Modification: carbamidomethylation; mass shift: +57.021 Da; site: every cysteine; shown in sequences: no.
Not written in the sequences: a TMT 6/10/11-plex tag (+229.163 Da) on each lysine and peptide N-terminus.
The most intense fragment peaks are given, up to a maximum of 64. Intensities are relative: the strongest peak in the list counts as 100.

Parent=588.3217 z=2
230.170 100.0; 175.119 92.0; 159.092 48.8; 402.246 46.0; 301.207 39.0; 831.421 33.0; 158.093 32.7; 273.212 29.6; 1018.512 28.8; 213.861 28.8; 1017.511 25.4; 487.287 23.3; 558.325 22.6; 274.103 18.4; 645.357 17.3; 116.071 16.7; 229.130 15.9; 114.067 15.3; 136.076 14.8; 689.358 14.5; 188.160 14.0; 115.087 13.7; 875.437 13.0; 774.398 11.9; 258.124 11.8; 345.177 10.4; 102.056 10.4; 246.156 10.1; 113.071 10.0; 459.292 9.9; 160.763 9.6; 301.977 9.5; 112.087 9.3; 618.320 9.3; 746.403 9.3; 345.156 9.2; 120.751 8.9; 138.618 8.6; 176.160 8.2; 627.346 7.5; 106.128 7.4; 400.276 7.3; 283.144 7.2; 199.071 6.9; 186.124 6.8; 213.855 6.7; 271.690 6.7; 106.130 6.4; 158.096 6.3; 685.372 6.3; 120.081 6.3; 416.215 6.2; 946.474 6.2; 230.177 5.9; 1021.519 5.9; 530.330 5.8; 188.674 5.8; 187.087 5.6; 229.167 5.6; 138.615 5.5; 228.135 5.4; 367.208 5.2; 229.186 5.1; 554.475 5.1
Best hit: AWASEGVAR (near certain, 99%)
Elemental formula: C49[13C]4H83N14[15N]O15; Error: -0.8 ppm; Matched intensity: 65%; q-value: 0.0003; From protein: Small ribosomal subunit protein eS8 (RpS8, Q8MLY8); Position in protein: 66-74; Organism: Drosophila melanogaster; Peptide ends: one end was not made by the enzyme; Order taken from the database: none
Fragment matches: 230.170 -> whole tag; 175.119 -> y1+; 159.092 -> W immonium; 402.246 -> y4+; 301.207 -> b1+; 831.421 -> b6+; 158.093 -> y1-NH3+; 273.212 -> a1+; 487.287 -> b2+; 558.325 -> b3+; 274.103 -> int(SEG); 645.357 -> b4+; 229.130 -> y2-NH3+; 689.358 -> y7+; 875.437 -> y8+; 774.398 -> b5+; 258.124 -> int(WA); 102.056 -> E immonium; 246.156 -> y2+; 459.292 -> a2+; 112.087 -> R-NH3 immonium; 618.320 -> y6+; 746.403 -> a5+; 345.156 -> int(WAS); 627.346 -> b4-H2O+; 530.330 -> a3+; 228.135 -> int(GVA)

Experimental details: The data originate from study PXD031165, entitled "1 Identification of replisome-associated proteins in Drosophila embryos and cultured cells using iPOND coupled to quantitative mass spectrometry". Organism: Drosophila melanogaster. The sample: material: whole embryos; time: 3-5 h after egg laying (post-MZT); extract: iPOND streptavidin pull-down of EdU-labelled nascent chromatin; multiplexed conditions: EdU pulse and thymidine chase replicates. The enzyme used for digestion was trypsin. Precursors were fragmented using HCD.